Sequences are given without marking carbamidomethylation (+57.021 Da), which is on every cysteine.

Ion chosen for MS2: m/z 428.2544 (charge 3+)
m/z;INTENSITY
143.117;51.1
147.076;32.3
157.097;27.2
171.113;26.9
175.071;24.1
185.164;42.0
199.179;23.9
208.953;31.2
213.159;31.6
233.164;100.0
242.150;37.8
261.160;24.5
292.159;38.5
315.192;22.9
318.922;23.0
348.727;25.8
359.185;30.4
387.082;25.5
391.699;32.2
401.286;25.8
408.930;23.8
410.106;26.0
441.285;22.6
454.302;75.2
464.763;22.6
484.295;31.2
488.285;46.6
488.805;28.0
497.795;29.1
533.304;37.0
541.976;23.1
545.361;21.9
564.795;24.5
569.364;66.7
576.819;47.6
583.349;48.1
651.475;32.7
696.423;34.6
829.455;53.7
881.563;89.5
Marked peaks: 569.364 is y5, 829.455 is y7 +EM, 464.763 is y8++ +V, 242.150 is b2 +LQ, 454.302 is b4 +IV, 583.349 is b5 +E, 576.819 is y10-NH3++
Sequences that fit:
- LQIVEMPLAHK(+4.03)	probable, 95%
PTMs: a SILAC label on K11 | Share of listed intensity explained: 24% | Backbone bonds with an ion: 5 of 10 | Protein match: Serpin H1 (SERPINH1, P50454) | Protein positions: 253-263 | Protein's organism: Homo sapiens

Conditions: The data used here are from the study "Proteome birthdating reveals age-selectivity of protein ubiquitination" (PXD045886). The sample was sourced from Homo sapiens. Recorded for this sample: treatment: vehicle (DMSO). The enzyme used for digestion was trypsin. Mass spectrometer: Orbitrap Fusion Lumos. Fragmentation method: HCD.